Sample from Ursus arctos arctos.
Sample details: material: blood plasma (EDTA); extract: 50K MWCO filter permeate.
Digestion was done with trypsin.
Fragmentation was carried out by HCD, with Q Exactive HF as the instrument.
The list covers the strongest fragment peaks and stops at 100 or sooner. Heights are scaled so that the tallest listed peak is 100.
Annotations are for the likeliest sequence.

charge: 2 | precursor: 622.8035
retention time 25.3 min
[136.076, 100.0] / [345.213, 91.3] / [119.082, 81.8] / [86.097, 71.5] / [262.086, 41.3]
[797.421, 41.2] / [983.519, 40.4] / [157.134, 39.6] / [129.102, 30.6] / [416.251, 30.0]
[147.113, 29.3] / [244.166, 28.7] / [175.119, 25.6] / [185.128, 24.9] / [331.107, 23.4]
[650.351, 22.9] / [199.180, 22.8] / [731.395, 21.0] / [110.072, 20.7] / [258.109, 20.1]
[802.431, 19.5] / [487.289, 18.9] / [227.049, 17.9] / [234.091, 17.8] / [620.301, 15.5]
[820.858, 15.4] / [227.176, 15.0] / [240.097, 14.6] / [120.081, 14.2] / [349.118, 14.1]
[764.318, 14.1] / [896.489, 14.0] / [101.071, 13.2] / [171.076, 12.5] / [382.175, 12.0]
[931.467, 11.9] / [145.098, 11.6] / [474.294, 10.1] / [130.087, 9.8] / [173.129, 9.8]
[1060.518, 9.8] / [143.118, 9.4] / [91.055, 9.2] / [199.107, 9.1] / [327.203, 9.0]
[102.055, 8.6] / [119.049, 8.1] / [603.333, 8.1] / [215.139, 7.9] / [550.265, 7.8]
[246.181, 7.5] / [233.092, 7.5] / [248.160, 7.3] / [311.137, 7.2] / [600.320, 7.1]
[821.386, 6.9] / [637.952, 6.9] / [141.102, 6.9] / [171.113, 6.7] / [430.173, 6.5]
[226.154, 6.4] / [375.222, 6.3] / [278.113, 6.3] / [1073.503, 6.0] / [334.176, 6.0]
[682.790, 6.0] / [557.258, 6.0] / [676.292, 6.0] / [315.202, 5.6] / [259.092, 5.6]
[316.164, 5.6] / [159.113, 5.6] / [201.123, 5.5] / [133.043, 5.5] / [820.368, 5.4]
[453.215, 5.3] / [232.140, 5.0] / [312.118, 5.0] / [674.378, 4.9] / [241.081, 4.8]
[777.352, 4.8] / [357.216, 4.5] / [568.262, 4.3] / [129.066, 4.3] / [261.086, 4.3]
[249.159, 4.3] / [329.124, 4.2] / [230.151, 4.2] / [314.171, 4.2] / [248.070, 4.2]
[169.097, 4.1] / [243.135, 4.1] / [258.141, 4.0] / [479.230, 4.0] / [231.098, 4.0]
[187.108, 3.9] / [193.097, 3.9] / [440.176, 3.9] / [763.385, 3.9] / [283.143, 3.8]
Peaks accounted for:
  147.113 y_1
  248.160 y_2
  345.213 y_3
  416.251 y_4
  487.289 y_5
  650.351 y_6
  797.421 y_7
  896.489 y_8
  983.519 y_9
  262.086 b_2
  349.118 b_3
  129.102 y_1-H2O
  130.087 y_1-NH3
  230.151 y_2-H2O
  327.203 y_3-H2O
  331.107 b_3-H2O
  430.173 b_4-H2O
  234.091 a_2
  316.164 internal-SVF-H2O
  334.176 internal-SVF
  382.175 internal-FYA
  453.215 internal-FYAA
  120.081 imm(F)
  133.043 imm(C(cam))
  136.076 imm(Y)
Match: TC[+57.0215]SVFYAAPTK [0.99]
Modifications: carbamidomethylation on C2
Precursor error: +1.4 ppm
Explained intensity: 42%
Measured neutral mass: 1243.592 Da